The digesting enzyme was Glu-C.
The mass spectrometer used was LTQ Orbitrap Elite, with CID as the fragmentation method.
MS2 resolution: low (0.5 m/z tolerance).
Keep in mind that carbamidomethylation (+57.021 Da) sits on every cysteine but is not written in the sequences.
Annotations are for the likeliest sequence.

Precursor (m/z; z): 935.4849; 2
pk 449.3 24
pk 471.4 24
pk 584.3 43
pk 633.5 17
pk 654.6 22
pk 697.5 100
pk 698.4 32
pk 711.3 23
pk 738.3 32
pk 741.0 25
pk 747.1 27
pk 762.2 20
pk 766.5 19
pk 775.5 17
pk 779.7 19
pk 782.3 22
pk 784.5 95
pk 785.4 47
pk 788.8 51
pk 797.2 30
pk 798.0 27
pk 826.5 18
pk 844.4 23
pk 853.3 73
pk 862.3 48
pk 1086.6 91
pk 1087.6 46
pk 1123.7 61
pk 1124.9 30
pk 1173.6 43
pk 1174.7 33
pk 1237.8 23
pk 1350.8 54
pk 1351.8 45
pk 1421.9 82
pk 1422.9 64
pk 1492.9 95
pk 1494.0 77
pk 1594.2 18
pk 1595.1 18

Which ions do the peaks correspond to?
  449.3 y4+
  633.5 y6+
  1086.6 y10+
  1173.6 y11+
  471.4 b4+
  584.3 b5+
  697.5 b6+
  784.5 b7+
  1123.7 b10+
  1237.8 b11+
  1350.8 b12+
  1421.9 b13+
  1492.9 b14+
  747.1 b14++
  766.5 b7-H2O+
  698.4 b6+ iso1
  785.4 b7+ iso1
  1087.6 y10+ iso1
  1174.7 y11+ iso1
  1351.8 b12+ iso1
  1422.9 b13+ iso1
  1494.0 b14+ iso1

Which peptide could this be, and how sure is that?
1. YAHVLLSPLENLAATEE: 99%

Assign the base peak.
The peak at m/z 697.5 is assigned to b6+, which represents the first 6 residues (YAHVLL), charge 1+.

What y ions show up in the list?
y4, y6, y10 and y11.

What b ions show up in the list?
b4, b5, b6, b7, b10, b11, b12, b13 and b14.